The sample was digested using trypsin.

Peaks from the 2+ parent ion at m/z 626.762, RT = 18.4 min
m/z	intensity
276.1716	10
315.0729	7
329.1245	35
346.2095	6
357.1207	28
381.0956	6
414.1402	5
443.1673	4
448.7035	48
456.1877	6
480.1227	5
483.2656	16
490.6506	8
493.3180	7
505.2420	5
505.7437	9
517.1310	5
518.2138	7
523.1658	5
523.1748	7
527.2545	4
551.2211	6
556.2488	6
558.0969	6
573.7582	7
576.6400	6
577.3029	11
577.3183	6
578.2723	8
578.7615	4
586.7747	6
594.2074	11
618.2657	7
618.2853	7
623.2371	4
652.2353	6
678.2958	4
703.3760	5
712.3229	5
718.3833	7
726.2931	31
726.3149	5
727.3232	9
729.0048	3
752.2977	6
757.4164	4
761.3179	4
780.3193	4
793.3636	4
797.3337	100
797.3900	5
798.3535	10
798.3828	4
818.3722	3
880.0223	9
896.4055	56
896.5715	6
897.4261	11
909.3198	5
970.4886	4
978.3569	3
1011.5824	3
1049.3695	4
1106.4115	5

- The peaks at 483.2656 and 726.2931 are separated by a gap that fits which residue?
  The residue matching the gap of 243.0275 is tyrosine (Y) with phosphorylation, residue mass 243.0297.

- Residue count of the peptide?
  10 residues long.

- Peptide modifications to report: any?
  Yes. Modification entry: phosphorylation on Y1 and phosphorylation on Y5.

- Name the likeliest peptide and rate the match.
  Y[Phospho]IVAY[Phospho]HAAGK
Confidence: confident

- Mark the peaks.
  y4 = 346.2095, y5 = 483.2656, y6 = 726.2931, y7 = 797.3337, y8 = 896.4055, y8++ = 448.7035, y9++ = 505.2420, b2 = 357.1207, b3 = 456.1877, b7 = 978.3569, b8 = 1049.3695, b9 = 1106.4115, y7-NH3 = 780.3193, a2 = 329.1245, internal AY[Phospho] = 315.0729, internal Y[Phospho]H = 381.0956, internal VAY[Phospho] = 414.1402, internal AY[Phospho]HA = 523.1658

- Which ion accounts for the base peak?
  The m/z 797.3337 peak is y7, meaning the last 7 residues (AYHAAGK), charge 1+.

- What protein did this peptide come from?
  Pseudouridylate synthase 7 homolog (PUS7, Q96PZ0), residues 230 to 239.

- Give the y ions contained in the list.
  y4, y5, y6, y7, y8 and y9.

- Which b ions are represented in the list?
  b2, b3, b7, b8 and b9.